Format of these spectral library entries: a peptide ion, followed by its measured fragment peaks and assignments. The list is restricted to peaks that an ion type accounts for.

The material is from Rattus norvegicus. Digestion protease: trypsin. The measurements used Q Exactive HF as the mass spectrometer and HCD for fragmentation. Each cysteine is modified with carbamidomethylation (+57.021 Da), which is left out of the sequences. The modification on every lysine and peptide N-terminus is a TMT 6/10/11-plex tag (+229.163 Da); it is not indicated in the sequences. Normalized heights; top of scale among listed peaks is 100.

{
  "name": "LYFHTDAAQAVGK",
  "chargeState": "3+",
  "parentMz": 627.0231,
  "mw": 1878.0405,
  "peaks": [[110.07,40,"imm H"],[120.08,19,"imm F"],[136.08,33,"imm Y"],[230.17,100,"cleaved tag"],[315.26,19,"a1"],[343.26,37,"b1"],[376.28,51,"y1"],[395.73,9,"b4++"],[433.30,72,"y2"],[446.25,12,"b5++"],[494.76,17,"b6-H2O++"],[503.76,53,"b6++"],[506.32,7,"b2"],[530.28,10,"b7-H2O++"],[532.37,54,"y3"],[539.28,36,"b7++"],[565.80,7,"b8-H2O++"],[574.80,17,"b8++"],[603.41,32,"y4"],[638.83,15,"b9++"],[653.39,26,"b3"],[714.44,6,"y5-NH3"],[731.46,13,"y5"],[790.45,7,"b4"],[802.50,10,"y6"],[1077.57,11,"b7"]]
}
Estimated confidence: 0.99